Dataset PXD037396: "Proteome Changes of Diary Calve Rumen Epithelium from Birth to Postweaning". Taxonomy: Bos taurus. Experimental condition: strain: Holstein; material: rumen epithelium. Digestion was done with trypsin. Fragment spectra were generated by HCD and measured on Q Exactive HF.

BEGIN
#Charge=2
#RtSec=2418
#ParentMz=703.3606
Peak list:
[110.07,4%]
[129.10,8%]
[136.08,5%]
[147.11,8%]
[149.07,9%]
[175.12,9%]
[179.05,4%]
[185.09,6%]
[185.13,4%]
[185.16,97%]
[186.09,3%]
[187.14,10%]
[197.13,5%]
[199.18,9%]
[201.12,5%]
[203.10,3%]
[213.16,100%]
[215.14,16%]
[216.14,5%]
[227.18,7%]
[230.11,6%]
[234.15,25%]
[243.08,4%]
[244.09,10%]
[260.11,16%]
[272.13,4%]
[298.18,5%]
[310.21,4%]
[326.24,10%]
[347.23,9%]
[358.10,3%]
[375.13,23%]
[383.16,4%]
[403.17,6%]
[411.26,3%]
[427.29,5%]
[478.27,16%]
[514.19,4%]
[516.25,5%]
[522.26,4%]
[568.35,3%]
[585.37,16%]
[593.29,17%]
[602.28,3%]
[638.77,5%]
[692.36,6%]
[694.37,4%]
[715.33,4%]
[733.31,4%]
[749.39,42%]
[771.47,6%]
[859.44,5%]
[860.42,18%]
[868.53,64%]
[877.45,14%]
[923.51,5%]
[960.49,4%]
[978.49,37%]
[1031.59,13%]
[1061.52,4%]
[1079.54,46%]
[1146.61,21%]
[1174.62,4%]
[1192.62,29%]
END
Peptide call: MQDYPSVPTLVR [confident, 99%]
Mods: none
Matched intensity: 22%
Source protein: Integrin beta (ITGB4, E1B864)
Position in protein: 301-312
Organism: Bos taurus
Measured neutral mass: 1404.707 Da
Order not shown by the fragments: M1-Q2, S6-V7, P8-V11
Labelled peaks: 868.53 (y8+), 375.13 (b3+), 1146.61 (y10+), 260.11 (b2+), 585.37 (y5+), 1031.59 (y9+), 175.12 (y1+), 771.47 (y7+), 136.08 (Y immonium), 298.18 (int. VPT), 243.08 (b2-NH3+), 358.10 (b3-NH3+), 411.26 (int. VPTL), 568.35 (y5-NH3+)